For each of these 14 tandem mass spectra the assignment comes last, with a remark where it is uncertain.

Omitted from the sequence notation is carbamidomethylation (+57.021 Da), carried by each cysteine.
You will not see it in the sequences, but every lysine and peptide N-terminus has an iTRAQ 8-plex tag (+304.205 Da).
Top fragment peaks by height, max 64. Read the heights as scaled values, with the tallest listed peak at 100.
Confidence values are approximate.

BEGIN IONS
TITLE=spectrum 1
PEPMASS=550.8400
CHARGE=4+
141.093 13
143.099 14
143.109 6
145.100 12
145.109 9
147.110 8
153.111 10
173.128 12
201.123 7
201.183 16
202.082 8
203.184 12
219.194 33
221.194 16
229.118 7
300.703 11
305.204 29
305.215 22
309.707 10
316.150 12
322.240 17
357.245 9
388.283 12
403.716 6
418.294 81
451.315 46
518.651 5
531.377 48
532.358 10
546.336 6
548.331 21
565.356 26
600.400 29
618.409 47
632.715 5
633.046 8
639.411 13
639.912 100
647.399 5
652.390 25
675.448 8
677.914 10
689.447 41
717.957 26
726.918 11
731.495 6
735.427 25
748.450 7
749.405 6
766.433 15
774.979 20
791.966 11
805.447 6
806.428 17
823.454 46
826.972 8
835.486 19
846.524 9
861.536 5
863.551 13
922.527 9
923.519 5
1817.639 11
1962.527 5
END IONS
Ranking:
- IISIDKVGNSNK (0.99)
Mods: only the fixed ones; Explained intensity: 71%
Annotation: 173.128 is int. IS-CO, 201.123 is int. IS, 202.082 is int. NS, 229.118 is int. ID, 305.215 is cleaved tag, 316.150 is int. SID, 403.716 is y5-NH3++, 418.294 is b1, 451.315 is y1, 531.377 is b2, 546.336 is prec-H2O++++, 548.331 is y2-NH3, 565.356 is y2, 600.400 is b3-H2O, 618.409 is b3, 639.912 is b6++, 647.399 is int. DKV, 652.390 is y3, 677.914 is y7++, 689.447 is b7++, 717.957 is b8++, 726.918 is y8-NH3++, 731.495 is b4, 735.427 is y8++, 748.450 is int. SIDK, 749.405 is y4-NH3, 766.433 is y4, 774.979 is b9++, 791.966 is y9++, 805.447 is y5-H2O, 806.428 is y5-NH3, 823.454 is y5, 826.972 is y10-NH3++, 835.486 is y10++, 846.524 is b5, 922.527 is y6, 923.519 is y6 13C

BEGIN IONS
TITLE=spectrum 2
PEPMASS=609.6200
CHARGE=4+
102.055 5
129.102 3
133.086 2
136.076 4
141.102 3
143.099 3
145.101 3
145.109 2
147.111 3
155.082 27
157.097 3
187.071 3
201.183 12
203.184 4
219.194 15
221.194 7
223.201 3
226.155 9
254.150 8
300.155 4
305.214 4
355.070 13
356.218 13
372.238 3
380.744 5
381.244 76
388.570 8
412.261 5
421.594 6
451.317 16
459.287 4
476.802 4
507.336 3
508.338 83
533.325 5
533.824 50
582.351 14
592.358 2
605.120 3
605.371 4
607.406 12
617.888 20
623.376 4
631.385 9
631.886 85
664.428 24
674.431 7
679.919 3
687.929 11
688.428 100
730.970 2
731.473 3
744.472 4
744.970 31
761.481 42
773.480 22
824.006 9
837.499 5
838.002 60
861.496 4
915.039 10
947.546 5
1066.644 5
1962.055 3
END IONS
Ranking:
- TKNNPVLIGEPGVGK (0.99)
Mods: only the fixed ones; Explained intensity: 77%
Annotation: 102.055 is immonium E, 129.102 is int. GV-CO, 155.082 is int. PG, 157.097 is int. GV, 187.071 is int. GE, 254.150 is int. PGV, 300.155 is int. IGE, 305.214 is cleaved tag, 381.244 is y5++, 451.317 is y1, 476.802 is b3++, 508.338 is y2, 533.824 is b4++, 582.351 is b5++, 605.120 is prec-H2O++++, 605.371 is prec-NH3++++, 607.406 is y3, 623.376 is b6-NH3++, 631.886 is b6++, 664.428 is y4, 679.919 is b7-NH3++, 688.428 is b7++, 744.970 is b8++, 761.481 is y5, 773.480 is b9++, 838.002 is b10++, 915.039 is b12++, 947.546 is y7, 1066.644 is b4

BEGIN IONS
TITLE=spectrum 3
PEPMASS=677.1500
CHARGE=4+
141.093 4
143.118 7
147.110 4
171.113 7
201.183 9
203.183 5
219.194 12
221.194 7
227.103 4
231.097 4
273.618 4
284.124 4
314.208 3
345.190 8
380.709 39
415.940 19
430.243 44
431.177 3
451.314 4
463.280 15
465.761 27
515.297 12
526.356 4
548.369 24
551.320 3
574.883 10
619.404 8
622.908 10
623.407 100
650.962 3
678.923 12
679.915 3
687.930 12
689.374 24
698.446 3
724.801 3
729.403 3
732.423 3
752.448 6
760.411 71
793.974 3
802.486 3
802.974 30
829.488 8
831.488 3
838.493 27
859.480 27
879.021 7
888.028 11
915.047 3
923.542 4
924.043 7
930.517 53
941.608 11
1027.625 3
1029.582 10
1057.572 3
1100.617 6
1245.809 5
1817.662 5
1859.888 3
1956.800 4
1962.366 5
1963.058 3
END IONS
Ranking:
- SAPEAVAVATEEPPKAPK isolated at M+1 (0.99)
Mods: only the fixed ones; Explained intensity: 68%
Annotation: 143.118 is int. AV-CO, 171.113 is int. AV, 227.103 is int. PE, 231.097 is int. TE, 415.940 is y6+++, 431.177 is int. ATEE, 451.314 is y1, 463.280 is b2, 526.356 is y4++, 548.369 is y2, 574.883 is y5++, 619.404 is y3, 623.407 is y6++, 678.923 is y7-H2O++, 687.930 is y7++, 689.374 is b4, 698.446 is int. PPKA, 732.423 is a5, 752.448 is y8++, 760.411 is b5, 793.974 is y9-H2O++, 802.974 is y9++, 829.488 is y10-H2O++, 831.488 is a6, 838.493 is y10++, 859.480 is b6, 879.021 is y11-H2O++, 888.028 is y11++, 923.542 is y12++, 924.043 is y12++ 13C, 930.517 is b7, 1029.582 is b8, 1100.617 is b9, 1245.809 is y6

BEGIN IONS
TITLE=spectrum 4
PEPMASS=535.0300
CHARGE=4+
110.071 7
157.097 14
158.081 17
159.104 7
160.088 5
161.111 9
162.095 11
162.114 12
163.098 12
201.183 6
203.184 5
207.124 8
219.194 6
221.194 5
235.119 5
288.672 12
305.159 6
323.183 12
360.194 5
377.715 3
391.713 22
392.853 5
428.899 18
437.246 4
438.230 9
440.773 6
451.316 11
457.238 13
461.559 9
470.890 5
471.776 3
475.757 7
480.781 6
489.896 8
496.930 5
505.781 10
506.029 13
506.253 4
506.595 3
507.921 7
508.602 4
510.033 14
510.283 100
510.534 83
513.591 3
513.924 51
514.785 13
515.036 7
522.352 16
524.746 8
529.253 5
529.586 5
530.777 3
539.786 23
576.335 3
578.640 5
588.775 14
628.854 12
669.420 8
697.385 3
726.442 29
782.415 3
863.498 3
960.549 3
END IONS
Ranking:
- RDS[+79.9663]HPAQPHGFAK isolated at M+1 (0.99)
Mods: phosphorylation on S3; Explained intensity: 55%
Annotation: 110.071 is immonium H, 207.124 is int. HP-CO, 235.119 is int. HP, 288.672 is b2++, 323.183 is b3-H3PO4++, 391.713 is b4-H3PO4++, 392.853 is b7+++, 451.316 is y1, 470.890 is b9+++, 475.757 is b6-H3PO4++, 480.781 is y6++, 489.896 is b10+++, 510.283 is prec-H3PO4++++, 510.534 is prec-H3PO4++++ 13C, 522.352 is y2, 524.746 is b6++, 539.786 is b7-H3PO4++, 576.335 is b2, 588.775 is b7++, 628.854 is y9++, 669.420 is y3, 697.385 is y10++, 726.442 is y4, 782.415 is b4-H3PO4, 863.498 is y5, 960.549 is y6

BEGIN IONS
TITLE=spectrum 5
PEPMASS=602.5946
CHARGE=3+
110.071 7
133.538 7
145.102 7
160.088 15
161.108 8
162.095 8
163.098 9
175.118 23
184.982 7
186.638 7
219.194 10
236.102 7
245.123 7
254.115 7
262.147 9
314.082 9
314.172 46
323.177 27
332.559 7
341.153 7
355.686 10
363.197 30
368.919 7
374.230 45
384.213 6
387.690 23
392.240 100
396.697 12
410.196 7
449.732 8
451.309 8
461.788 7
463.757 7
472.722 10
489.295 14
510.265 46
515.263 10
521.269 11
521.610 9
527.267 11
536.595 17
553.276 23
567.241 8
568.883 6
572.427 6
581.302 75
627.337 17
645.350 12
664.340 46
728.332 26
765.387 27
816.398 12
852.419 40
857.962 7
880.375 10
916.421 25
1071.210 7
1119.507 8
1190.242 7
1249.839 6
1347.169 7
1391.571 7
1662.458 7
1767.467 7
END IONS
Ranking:
- SPS[+79.9663]SM[+15.9949]STM[+15.9949]AFTSR (0.50)
- SPSS[+79.9663]M[+15.9949]STM[+15.9949]AFTSR (0.45)
Annotation, assuming the first: 175.118 is y1, 245.123 is y2-NH3, 262.147 is y2, 363.197 is y3, 392.240 is b1, 489.295 is b2, 510.265 is y4, 581.302 is y5, 645.350 is b4-H3PO4, 664.340 is y6-CH4SO, 728.332 is y6, 765.387 is y7-CH4SO, 852.419 is y8-CH4SO, 916.421 is y8

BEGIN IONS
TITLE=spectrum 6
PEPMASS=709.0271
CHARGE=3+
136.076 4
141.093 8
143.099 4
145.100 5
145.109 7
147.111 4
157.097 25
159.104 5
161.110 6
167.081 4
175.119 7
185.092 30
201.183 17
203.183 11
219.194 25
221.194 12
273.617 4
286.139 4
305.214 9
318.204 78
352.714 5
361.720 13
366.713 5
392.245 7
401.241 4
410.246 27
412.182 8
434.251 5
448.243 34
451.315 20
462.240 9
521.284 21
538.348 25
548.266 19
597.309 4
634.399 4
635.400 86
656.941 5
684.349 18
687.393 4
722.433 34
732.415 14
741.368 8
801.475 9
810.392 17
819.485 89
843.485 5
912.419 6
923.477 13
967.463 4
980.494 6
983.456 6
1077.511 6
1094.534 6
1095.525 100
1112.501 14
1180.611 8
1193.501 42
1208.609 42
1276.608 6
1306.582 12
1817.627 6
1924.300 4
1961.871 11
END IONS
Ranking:
- SEYGS[+79.9663]LGDLPSPSK (0.99)
Mods: phosphorylation on S5; Explained intensity: 71%
Annotation: 136.076 is immonium Y, 157.097 is int. PS-CO, 167.081 is int. PS-H2O, 185.092 is int. PS, 286.139 is int. LGD, 305.214 is cleaved tag, 318.204 is y3++, 352.714 is y4-H2O++, 361.720 is y4++, 392.245 is b1, 401.241 is y5-H2O++, 410.246 is y5++, 451.315 is y1, 521.284 is b2, 538.348 is y2, 635.400 is y3, 684.349 is b3, 722.433 is y4, 741.368 is b4, 801.475 is y5-H2O, 810.392 is b5-H3PO4, 819.485 is y5, 923.477 is b6-H3PO4, 980.494 is b7-H3PO4, 1095.525 is b8-H3PO4, 1193.501 is b8, 1208.609 is b9-H3PO4, 1306.582 is b9

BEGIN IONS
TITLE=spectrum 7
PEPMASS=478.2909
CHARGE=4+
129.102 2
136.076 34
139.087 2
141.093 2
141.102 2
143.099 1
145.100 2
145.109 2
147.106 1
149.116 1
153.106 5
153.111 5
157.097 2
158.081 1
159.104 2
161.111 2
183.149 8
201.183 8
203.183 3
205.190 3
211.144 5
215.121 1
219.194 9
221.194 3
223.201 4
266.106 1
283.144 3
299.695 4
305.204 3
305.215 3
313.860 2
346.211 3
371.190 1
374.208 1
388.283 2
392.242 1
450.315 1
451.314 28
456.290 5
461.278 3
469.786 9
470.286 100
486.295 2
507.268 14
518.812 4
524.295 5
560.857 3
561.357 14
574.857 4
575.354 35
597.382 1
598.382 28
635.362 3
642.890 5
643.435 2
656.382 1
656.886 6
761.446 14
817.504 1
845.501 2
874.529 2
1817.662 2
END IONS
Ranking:
- SDKPLYFK (0.99)
Mods: only the fixed ones; Explained intensity: 69%
Annotation: 136.076 is immonium Y, 183.149 is int. PL-CO, 211.144 is int. PL, 299.695 is y2++, 305.215 is cleaved tag, 374.208 is int. PLY, 392.242 is b1, 451.314 is y1, 461.278 is b3-H2O++, 470.286 is b3++, 486.295 is y5++, 507.268 is b2, 518.812 is b4++, 575.354 is b5++, 598.382 is y2, 643.435 is int. KPL, 656.886 is b6++, 761.446 is y3, 874.529 is y4

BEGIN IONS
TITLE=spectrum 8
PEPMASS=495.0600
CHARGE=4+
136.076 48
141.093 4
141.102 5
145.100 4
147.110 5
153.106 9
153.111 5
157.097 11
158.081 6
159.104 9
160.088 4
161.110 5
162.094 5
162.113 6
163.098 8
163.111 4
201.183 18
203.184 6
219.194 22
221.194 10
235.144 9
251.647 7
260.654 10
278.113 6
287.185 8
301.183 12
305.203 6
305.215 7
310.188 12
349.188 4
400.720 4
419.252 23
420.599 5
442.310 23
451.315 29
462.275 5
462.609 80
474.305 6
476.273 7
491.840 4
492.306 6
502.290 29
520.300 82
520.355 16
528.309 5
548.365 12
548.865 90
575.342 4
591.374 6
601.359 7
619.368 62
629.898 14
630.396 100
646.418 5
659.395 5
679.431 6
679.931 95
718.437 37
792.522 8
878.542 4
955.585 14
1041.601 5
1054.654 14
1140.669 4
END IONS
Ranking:
- NTVVYGGVKK (0.99)
Mods: only the fixed ones; Explained intensity: 63%
Annotation: 136.076 is immonium Y, 157.097 is int. GV, 278.113 is int. YGG, 305.215 is cleaved tag, 419.252 is b1, 420.599 is y6+++, 442.310 is y2++, 451.315 is y1, 491.840 is y3++, 492.306 is a2, 502.290 is b2-H2O, 520.300 is b2, 520.355 is y4++, 548.865 is y5++, 591.374 is a3, 601.359 is b3-H2O, 619.368 is b3, 630.396 is y6++, 646.418 is int. GGVK, 679.931 is y7++, 718.437 is b4

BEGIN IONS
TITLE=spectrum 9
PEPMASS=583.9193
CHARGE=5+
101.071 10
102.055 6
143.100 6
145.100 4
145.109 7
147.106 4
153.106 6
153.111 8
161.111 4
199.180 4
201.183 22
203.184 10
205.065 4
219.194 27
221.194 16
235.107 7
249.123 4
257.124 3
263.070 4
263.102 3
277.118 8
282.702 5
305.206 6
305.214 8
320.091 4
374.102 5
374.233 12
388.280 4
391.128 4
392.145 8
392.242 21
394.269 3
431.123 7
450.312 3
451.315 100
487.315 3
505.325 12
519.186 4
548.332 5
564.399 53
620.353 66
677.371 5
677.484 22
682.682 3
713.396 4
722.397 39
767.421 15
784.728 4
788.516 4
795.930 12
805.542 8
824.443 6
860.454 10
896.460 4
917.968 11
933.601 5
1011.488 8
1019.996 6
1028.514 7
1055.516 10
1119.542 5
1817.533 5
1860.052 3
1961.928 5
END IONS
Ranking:
- SIDFEDKFEDM[+15.9949]GAQLIK isolated at M+1 (0.99)
Mods: oxidation on M11; Explained intensity: 73%
Annotation: 101.071 is immonium Q, 102.055 is immonium E, 205.065 is int. M[+15.9949]G, 235.107 is int. DF-CO, 249.123 is int. FE-CO, 257.124 is int. GAQ, 263.070 is int. DM[+15.9949], 263.102 is int. DF, 277.118 is int. FE, 282.702 is y2++, 305.214 is cleaved tag, 320.091 is int. DM[+15.9949]G, 391.128 is int. DM[+15.9949]GA, 392.145 is int. DFE, 392.242 is b1, 451.315 is y1, 487.315 is b2-H2O, 505.325 is b2, 548.332 is int. DK, 564.399 is y2, 620.353 is b3, 677.371 is int. EDK, 677.484 is y3, 713.396 is b7-H2O++, 722.397 is b7++, 767.421 is b4, 788.516 is y4-NH3, 795.930 is b8++, 805.542 is y4, 824.443 is int. FEDK, 860.454 is b9++, 896.460 is b5, 917.968 is b10++, 933.601 is y6, 1011.488 is b6, 1019.996 is b12++, 1055.516 is b13++, 1119.542 is b14++

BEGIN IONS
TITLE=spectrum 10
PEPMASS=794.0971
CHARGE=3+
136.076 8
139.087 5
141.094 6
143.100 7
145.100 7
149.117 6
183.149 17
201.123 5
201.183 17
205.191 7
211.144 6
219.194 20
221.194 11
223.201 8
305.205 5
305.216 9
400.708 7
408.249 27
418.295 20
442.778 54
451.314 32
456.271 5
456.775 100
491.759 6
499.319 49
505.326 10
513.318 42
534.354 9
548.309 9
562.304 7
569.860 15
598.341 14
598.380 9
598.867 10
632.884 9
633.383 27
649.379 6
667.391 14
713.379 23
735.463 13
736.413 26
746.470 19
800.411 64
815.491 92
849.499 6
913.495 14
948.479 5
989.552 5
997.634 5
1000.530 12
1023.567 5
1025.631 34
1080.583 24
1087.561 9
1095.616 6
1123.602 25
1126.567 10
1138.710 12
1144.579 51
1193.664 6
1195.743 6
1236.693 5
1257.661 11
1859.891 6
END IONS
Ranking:
- LSQLS[+79.9663]PLLGSSLSDM[+15.9949]K (0.99)
Mods: phosphorylation on S5 and oxidation on M15; Explained intensity: 54%
Annotation: 183.149 is int. PL-CO, 201.123 is int. SL, 211.144 is int. PL, 305.216 is cleaved tag, 400.708 is y4++, 418.295 is b1, 451.314 is y1, 491.759 is y6-H2O++, 505.326 is b2, 534.354 is y2-CH4SO, 633.383 is b3, 649.379 is y3-CH4SO, 713.379 is y3, 736.413 is y4-CH4SO, 746.470 is b4, 800.411 is y4, 815.491 is b5-H3PO4, 849.499 is y5-CH4SO, 1000.530 is y6, 1023.567 is y7-CH4SO, 1025.631 is b7-H3PO4, 1080.583 is y8-CH4SO, 1087.561 is y7, 1095.616 is a7, 1123.602 is b7, 1126.567 is y8-H2O, 1138.710 is b8-H3PO4, 1144.579 is y8, 1193.664 is y9-CH4SO, 1195.743 is b9-H3PO4, 1236.693 is b8, 1257.661 is y9

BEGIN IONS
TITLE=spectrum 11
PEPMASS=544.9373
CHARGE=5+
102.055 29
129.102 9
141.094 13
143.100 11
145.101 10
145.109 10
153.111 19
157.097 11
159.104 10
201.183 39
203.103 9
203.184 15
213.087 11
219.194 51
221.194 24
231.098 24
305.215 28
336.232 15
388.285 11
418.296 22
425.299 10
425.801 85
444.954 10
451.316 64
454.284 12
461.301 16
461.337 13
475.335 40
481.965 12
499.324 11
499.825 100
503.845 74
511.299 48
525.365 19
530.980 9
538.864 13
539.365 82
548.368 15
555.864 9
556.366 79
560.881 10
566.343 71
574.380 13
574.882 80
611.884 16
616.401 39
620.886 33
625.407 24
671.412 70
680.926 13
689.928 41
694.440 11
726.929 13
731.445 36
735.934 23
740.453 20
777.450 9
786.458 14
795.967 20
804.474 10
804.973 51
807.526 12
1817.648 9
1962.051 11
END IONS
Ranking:
- IKVGAATETELKDK isolated at M+1 (0.99)
Mods: only the fixed ones; Explained intensity: 71%
Annotation: 102.055 is immonium E, 129.102 is int. VG-CO, 157.097 is int. VG, 203.103 is int. TE-CO, 213.087 is int. TE-H2O, 231.098 is int. TE, 305.215 is cleaved tag, 418.296 is b1, 425.801 is b2++, 451.316 is y1, 475.335 is b3++, 499.825 is y3++, 503.845 is b4++, 539.365 is b5++, 556.366 is y4++, 566.343 is y2, 574.882 is b6++, 611.884 is y5-H2O++, 616.401 is b7-H2O++, 620.886 is y5++, 625.407 is b7++, 671.412 is y6++, 680.926 is b8-H2O++, 689.928 is b8++, 726.929 is y7-H2O++, 731.445 is b9-H2O++, 735.934 is y7++, 740.453 is b9++, 777.450 is y8-H2O++, 786.458 is y8++, 795.967 is b10-H2O++, 804.973 is b10++

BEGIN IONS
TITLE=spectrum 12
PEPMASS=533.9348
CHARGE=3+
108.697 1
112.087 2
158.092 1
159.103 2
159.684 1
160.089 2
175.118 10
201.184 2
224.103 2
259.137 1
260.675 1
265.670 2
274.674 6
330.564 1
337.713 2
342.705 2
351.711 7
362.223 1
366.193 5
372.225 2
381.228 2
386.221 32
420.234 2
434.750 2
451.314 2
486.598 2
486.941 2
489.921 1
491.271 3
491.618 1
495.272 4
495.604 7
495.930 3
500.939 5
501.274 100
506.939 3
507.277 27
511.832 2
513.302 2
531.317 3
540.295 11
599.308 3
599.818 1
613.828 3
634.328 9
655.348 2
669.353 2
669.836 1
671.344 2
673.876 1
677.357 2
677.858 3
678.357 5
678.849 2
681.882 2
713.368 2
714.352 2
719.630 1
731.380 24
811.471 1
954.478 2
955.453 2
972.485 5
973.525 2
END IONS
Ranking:
- SRPGS[+79.9663]PPNFTR (0.85)
- S[+79.9663]RPGSPPNFTR (0.15)
Mods: phosphorylation on S5; Explained intensity: 64%
Annotation, assuming the first: 112.087 is immonium R-NH3, 158.092 is y1-NH3, 175.118 is y1, 259.137 is y2-NH3, 265.670 is b2-H2O++, 274.674 is b2++, 342.705 is b4-H2O++, 351.711 is b4++, 366.193 is y6++, 386.221 is b5-H3PO4++, 434.750 is b6-H3PO4++, 501.274 is prec-H3PO4+++, 531.317 is b2-NH3, 540.295 is b8-H3PO4++, 613.828 is b9-H3PO4++, 634.328 is y5, 714.352 is y6-NH3, 731.380 is y6, 954.478 is y9-H3PO4

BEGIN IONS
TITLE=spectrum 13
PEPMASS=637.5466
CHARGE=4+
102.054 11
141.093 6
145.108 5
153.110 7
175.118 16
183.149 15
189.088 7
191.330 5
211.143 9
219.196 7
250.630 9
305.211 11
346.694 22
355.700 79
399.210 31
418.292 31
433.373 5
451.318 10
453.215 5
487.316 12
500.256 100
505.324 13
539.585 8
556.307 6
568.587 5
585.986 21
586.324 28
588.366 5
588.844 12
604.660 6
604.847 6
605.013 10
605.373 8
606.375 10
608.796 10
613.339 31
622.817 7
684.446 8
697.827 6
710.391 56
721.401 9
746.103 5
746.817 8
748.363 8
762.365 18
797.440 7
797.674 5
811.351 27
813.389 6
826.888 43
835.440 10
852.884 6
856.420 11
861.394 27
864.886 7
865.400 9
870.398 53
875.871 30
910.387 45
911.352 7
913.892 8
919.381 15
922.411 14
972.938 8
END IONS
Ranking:
- LSTN[+0.9840]GS[+79.9663]FREDEESPLTSHR (0.90)
Mods: deamidation on N4 and phosphorylation on S6; Explained intensity: 73%
Annotation: 102.054 is immonium E, 175.118 is y1, 183.149 is int. PL-CO, 189.088 is int. ST, 211.143 is int. PL, 250.630 is y4++, 305.211 is cleaved tag, 346.694 is y6-H2O++, 355.700 is y6++, 399.210 is y3, 418.292 is b1, 487.316 is b2-H2O, 500.256 is y4, 505.324 is b2, 588.366 is b3-H2O, 606.375 is b3, 613.339 is y5, 710.391 is y6, 721.401 is b4, 746.817 is b10++, 762.365 is b11-H3PO4++, 811.351 is b11++, 826.888 is b12-H3PO4++, 864.886 is y15-H3PO4++, 865.400 is y15-H3PO4++ 13C, 870.398 is b13-H3PO4++, 875.871 is b12++, 910.387 is b13-H2O++, 913.892 is y15++, 919.381 is b13++, 922.411 is y16-H3PO4++, 972.938 is y17-H3PO4++

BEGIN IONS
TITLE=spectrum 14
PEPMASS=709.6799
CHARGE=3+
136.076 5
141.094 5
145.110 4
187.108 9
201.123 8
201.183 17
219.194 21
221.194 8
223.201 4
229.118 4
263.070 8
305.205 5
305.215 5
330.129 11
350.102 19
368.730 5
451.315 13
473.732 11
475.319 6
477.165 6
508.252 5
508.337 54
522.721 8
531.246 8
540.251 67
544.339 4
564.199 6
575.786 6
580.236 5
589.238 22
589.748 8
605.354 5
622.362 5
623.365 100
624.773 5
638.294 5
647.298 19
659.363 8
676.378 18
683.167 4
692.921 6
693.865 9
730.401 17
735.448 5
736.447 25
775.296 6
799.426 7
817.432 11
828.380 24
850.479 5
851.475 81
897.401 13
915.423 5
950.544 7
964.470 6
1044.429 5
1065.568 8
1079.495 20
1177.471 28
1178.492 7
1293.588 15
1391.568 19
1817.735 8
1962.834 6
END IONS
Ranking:
- GLS[+79.9663]DASM[+15.9949]DVDIDGK (0.99)
Mods: phosphorylation on S3 and oxidation on M7; Explained intensity: 61%
Annotation: 201.123 is int. DI-CO, 229.118 is int. DI, 263.070 is int. M[+15.9949]D, 305.215 is cleaved tag, 330.129 is int. DVD, 350.102 is int. SM[+15.9949]D, 368.730 is y4++, 451.315 is y1, 475.319 is b2, 477.165 is int. M[+15.9949]DVD, 508.337 is y2, 544.339 is b3-H3PO4, 605.354 is y3-H2O, 623.365 is y3, 659.363 is b4-H3PO4, 730.401 is b5-H3PO4, 736.447 is y4, 817.432 is b6-H3PO4, 828.380 is b5, 851.475 is y5, 897.401 is b6-H2O, 950.544 is y6, 964.470 is b7-H3PO4, 1044.429 is b7-H2O, 1065.568 is y7, 1079.495 is b8-H3PO4, 1177.471 is b8, 1178.492 is b8 13C, 1293.588 is b10-H3PO4, 1391.568 is b10

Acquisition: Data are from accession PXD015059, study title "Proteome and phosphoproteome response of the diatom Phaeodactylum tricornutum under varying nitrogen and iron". Source species: Phaeodactylum tricornutum. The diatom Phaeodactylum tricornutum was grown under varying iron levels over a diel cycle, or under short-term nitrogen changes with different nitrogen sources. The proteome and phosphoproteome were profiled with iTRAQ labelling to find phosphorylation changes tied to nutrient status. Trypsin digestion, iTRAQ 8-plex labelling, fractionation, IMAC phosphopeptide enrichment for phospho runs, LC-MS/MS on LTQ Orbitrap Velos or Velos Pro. Spectrometer: LTQ Orbitrap Velos.